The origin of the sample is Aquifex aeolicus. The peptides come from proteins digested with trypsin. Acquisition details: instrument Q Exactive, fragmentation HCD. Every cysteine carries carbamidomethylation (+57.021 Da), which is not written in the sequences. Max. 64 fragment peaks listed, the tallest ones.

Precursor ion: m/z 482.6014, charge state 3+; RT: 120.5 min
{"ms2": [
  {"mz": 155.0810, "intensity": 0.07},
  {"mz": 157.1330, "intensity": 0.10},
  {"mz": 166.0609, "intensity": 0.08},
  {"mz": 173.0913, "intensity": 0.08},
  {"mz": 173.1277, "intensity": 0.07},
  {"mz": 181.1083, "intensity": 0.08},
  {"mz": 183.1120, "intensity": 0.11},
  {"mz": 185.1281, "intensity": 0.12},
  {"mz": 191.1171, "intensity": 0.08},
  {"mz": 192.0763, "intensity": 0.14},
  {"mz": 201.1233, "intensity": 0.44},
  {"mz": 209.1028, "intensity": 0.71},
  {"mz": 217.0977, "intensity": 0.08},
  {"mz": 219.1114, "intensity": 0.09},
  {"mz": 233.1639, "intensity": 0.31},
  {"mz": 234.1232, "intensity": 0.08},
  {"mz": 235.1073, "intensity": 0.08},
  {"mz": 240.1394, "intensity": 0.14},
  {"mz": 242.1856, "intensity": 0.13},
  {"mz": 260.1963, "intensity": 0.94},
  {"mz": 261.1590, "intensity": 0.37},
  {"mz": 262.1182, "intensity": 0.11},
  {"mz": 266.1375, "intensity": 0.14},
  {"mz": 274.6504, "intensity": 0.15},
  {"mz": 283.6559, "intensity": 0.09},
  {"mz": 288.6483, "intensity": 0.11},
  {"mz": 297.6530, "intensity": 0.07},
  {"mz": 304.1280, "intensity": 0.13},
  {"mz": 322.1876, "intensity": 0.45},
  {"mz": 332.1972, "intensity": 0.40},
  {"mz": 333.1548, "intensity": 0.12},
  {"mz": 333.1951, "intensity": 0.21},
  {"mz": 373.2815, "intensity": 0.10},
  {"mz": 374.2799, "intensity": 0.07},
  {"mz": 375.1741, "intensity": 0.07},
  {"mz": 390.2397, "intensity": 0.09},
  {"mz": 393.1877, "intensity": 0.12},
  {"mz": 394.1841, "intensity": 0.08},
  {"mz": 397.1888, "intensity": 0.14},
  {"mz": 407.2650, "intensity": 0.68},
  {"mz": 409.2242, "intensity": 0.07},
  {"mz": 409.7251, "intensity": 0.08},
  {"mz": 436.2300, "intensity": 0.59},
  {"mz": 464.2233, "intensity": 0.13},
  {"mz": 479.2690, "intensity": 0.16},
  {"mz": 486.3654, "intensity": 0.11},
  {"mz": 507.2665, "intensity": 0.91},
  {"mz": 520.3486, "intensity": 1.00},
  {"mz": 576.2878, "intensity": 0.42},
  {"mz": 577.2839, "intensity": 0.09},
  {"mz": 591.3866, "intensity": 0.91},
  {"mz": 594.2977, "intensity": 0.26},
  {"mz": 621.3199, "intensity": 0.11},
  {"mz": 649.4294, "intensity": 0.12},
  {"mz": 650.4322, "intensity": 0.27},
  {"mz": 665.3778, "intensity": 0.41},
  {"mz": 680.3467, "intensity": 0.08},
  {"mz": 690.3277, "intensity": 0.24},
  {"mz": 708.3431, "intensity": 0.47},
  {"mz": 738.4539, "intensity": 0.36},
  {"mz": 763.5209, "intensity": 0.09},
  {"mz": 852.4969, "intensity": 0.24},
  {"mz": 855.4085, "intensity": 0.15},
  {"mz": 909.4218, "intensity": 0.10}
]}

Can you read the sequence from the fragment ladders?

Precursor: m/z 482.6014; charge: 3+; neutral mass: 1444.782 Da.

y series from the C-terminal end, starting value H2O + H+ (19.018):
y2 260.1963: +241.1785 = possibly K + L/I (order not shown)
y3 407.2650: +147.0687 = F
y4 520.3486: +113.0836 = L/I
y5 591.3866: +71.0380 = A
y6 738.4539: +147.0673 = F
y7 852.4969: +114.0430 = N
From the final y ion to the full peptide (MH+): 593.29 = an unassigned stretch

From the N-terminus, the b series, with one proton (1.007) as its origin:
b2 209.1028: +208.0955 = possibly A + H (order not shown)
b3 322.1876: +113.0848 = L/I
b4 436.2300: +114.0424 = N
b5 507.2665: +71.0365 = A
b6 594.2977: +87.0312 = S
b7 708.3431: +114.0454 = N
b8 855.4085: +147.0654 = F

These steps get as far as <208.0955>LNASNFALF<241.1785>, leaving the gaps open. Mass does not tell L from I, so L stands for either.

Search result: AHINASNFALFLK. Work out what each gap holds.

208.0955 = AH (calculated 208.096)
241.1785 = LK (calculated 241.179)
Calculated mass 1444.783 Da; observed 1444.782 Da.

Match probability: 99%
What each peak is: 260.1963: y2, 407.2650: y3, 520.3486: y4, 591.3866: y5, 738.4539: y6, 852.4969: y7, 209.1028: b2, 322.1876: b3, 436.2300: b4, 507.2665: b5, 594.2977: b6, 297.6530: b6++, 708.3431: b7, 855.4085: b8, 242.1856: y2-H2O, 390.2397: y3-NH3, 576.2878: b6-H2O, 288.6483: b6-H2O++, 690.3277: b7-H2O, 909.4218: b9-NH3, 181.1083: a2, 479.2690: a5, 680.3467: a7, 157.1330: int(AL-CO), 185.1281: int(AL), 191.1171: int(FA-CO), 219.1114: int(FA), 233.1639: int(LF-CO), 234.1232: int(NF-CO), 261.1590: int(LF), 262.1182: int(NF), 332.1972: int(FAL), 333.1548: int(NFA)